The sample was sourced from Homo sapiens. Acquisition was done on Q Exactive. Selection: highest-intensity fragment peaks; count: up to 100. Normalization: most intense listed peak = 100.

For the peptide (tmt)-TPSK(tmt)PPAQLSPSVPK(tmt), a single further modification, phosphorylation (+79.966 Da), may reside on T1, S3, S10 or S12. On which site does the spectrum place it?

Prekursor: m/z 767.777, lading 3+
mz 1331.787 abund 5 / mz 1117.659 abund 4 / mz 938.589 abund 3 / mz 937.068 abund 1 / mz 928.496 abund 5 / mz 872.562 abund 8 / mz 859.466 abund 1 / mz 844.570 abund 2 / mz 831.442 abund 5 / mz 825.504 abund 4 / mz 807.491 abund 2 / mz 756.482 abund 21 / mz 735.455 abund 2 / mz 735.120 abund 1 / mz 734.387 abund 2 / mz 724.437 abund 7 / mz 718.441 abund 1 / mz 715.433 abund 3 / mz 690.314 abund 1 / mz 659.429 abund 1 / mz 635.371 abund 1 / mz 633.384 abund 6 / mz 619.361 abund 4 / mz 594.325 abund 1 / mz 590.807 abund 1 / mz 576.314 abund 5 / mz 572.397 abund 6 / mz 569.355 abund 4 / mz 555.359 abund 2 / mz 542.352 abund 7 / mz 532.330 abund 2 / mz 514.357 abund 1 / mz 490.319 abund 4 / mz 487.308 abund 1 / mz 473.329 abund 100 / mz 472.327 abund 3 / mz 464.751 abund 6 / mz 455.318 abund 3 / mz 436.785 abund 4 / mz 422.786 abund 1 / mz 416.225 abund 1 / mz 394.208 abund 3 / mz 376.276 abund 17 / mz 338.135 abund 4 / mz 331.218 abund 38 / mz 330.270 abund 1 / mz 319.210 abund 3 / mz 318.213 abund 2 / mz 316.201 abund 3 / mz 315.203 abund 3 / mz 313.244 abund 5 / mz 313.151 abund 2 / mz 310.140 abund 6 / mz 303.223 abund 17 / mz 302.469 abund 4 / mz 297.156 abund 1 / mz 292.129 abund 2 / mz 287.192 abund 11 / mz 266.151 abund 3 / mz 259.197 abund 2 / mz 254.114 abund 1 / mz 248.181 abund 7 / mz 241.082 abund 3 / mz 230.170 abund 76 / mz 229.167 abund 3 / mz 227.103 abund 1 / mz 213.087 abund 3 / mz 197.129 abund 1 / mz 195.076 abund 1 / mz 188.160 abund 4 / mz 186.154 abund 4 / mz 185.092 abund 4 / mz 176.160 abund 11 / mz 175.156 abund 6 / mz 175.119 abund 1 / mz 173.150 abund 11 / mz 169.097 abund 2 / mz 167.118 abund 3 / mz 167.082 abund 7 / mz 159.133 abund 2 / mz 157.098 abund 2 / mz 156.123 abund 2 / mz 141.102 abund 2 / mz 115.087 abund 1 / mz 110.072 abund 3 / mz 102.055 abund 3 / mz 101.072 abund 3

y4 at 659.429 and y5 at 756.482: consistent with S10, not with S12. The site that agrees with b4^2+ at 436.785, b8^2+ at 633.384 and b4 at 872.562 is S10 and not S3. A fit to b1 at 331.218, b8^2+ at 633.384 and b4 at 872.562 is obtained with S10 and not with T1. The site is S10: (tmt)-TPSK(tmt)PPAQLS(ph)PSVPK(tmt).

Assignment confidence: high
Assignments: 101.07 [imm. Q]; 141.10 [internal PA-CO]; 157.10 [internal PS-CO]; 167.08 [internal PS-H2O]; 169.10 [internal PA]; 185.09 [internal PS]; 197.13 [internal VP]; 230.17 [tag ion]; 266.15 [internal PPA]; 297.16 [internal PAQ]; 303.22 [a1]; 331.22 [b1]; 376.28 [y1]; 394.21 [internal PPAQ]; 436.79 [b4^2+]; 455.32 [y2-H2O]; 473.33 [y2]; 487.31 [a3]; 542.35 [internal PSK(tmt)]; 569.36 [b7^2+]; 572.40 [y3]; 633.38 [b8^2+]; 659.43 [y4]; 724.44 [b10-H3PO4^2+]; 735.12 [precursor-H3PO4^3+]; 735.46 [precursor-H3PO4^3+ isotope]; 756.48 [y5]; 807.49 [internal PSK(tmt)PPA]; 825.50 [y6-H3PO4]; 844.57 [a4]; 872.56 [b4]; 937.07 [y14-H3PO4^2+]; 938.59 [y7-H3PO4]; 1331.79 [y11-H3PO4]